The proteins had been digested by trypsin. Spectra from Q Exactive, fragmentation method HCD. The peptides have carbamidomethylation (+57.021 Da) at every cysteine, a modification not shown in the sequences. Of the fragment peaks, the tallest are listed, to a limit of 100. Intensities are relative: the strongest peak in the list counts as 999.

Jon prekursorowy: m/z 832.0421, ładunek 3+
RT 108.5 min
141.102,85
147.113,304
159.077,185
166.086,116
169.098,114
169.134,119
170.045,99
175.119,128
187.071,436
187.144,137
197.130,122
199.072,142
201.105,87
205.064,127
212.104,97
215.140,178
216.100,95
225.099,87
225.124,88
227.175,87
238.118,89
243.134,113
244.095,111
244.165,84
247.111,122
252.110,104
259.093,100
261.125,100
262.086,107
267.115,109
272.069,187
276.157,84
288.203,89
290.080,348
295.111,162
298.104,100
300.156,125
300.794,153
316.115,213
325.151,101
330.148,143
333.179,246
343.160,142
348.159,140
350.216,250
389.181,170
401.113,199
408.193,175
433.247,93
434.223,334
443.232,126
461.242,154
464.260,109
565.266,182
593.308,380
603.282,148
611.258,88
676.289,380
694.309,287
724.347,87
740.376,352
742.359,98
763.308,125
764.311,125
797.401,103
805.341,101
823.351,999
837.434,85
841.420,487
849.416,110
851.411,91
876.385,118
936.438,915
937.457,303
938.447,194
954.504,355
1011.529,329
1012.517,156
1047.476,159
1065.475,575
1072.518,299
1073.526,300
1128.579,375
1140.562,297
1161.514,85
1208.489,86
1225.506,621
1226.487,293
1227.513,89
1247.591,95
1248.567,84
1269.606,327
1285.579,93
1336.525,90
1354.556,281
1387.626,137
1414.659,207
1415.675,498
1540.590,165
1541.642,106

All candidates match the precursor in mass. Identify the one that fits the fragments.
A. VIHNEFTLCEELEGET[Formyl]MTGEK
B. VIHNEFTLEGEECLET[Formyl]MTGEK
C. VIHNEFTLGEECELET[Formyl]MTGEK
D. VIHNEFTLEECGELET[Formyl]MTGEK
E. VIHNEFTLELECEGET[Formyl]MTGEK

C
The counts of b and y ions that match are 14 for A, 19 for B, 21 for C, 16 for D and 14 for E.

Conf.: highly likely, 90%
Peak assignments: y7 823.35, y8 936.44, y10 1225.51, y9 1065.48, b7 841.42, int. GE 187.07, y6-H2O 676.29, b5 593.31, b8 954.50, b6 740.38, int. EC 290.08, y4 434.22, b9 1011.53, b11 1269.61, y1 147.11, b10 1140.56, y6 694.31, y11 1354.56, b3 350.22, y3 333.18, int. GEE 316.12, int. EC-H2O 272.07, int. TG 159.08, y5 565.27, int. TL 215.14, y13 1540.59, y9-H2O 1047.48, int. TL-CO 187.14, int. LGE 300.16, int. TL-H2O 197.13, int. EL 243.13, int. NE 244.10, b4 464.26, int. EC-CO 262.09, b13-NH3 1541.64, int. HN 252.11, y7-H2O 805.34, int. EE 259.09, int. GEE-H2O 298.10, int. NE-CO 216.10, y11-H2O 1336.53, int. EL-H2O 225.12, y10-NH3 1208.49, y2 276.16